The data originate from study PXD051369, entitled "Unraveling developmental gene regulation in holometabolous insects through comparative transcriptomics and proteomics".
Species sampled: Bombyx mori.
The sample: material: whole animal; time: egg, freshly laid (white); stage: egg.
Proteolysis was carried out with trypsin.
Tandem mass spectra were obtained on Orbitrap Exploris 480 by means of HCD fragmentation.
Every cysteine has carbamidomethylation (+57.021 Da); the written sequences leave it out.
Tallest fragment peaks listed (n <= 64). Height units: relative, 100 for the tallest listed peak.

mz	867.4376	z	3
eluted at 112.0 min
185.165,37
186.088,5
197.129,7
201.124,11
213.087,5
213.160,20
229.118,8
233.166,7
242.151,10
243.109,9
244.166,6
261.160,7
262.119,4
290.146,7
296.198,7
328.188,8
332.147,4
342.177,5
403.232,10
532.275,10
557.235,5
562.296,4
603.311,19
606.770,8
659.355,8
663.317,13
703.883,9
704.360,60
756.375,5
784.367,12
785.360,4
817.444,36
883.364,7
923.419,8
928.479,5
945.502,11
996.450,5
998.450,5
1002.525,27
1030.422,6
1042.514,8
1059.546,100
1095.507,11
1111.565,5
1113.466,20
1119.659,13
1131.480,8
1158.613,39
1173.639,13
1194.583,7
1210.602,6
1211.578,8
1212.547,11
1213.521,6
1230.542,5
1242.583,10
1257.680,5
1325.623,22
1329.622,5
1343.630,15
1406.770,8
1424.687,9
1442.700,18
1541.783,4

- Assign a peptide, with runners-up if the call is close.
  LVDN[Deamidated]GFHPDVFTVVGGQLTAEIDR
Conf.: 95%

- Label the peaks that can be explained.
  290.146: y2, 403.232: y3, 532.275: y4, 603.311: y5, 704.360: y6, 817.444: y7, 945.502: y8, 1002.525: y9, 1059.546: y10, 1158.613: y11, 1257.680: y12, 1194.583: y22²⁺, 213.160: b2, 328.188: b3, 784.367: b7, 996.450: b9, 1095.507: b10, 1242.583: b11, 1343.630: b12, 1442.700: b13, 928.479: y8-NH3, 1042.514: y10-NH3, 1325.623: b12-H2O, 663.317: b12-H2O²⁺, 1424.687: b13-H2O, 185.165: a2, 756.375: a7, 186.088: int GQ, 201.124: int TV, 213.087: int PD, 229.118: int ID, 242.151: int QL, 243.109: int GGQ, 342.177: int VGGQ

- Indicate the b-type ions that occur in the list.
  b2, b3, b7, b9, b10, b11, b12 and b13.

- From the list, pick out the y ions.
  y2, y3, y4, y5, y6, y7, y8, y9, y10, y11, y12 and y22.